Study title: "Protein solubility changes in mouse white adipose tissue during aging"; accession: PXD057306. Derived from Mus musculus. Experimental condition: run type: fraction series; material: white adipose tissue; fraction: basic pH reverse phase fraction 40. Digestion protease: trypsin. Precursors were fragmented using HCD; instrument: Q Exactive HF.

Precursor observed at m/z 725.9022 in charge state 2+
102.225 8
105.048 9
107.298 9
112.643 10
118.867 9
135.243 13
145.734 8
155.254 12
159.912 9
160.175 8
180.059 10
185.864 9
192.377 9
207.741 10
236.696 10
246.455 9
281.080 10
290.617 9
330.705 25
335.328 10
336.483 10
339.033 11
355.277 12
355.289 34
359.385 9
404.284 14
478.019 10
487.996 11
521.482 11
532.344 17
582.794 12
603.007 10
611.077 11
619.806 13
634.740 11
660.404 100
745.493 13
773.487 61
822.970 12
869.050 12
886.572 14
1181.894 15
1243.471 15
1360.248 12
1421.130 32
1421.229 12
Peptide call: [TMTpro]-VQQLLQEMSA, 0.95
Formula: C56[13C]7H108N14[15N]2O20S | Precursor mass error: +5.3 ppm | Intensity explained: 31% | Bonds covered: 5 of 9 | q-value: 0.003 | Protein: Interleukin-1 receptor-associated kinase 4 (Irak4, Q8R4K2) | Taxon: Mus musculus
Peaks accounted for: 404.28 = b1, 532.34 = b2, 660.40 = b3, 745.49 = a4, 773.49 = b4, 886.57 = b5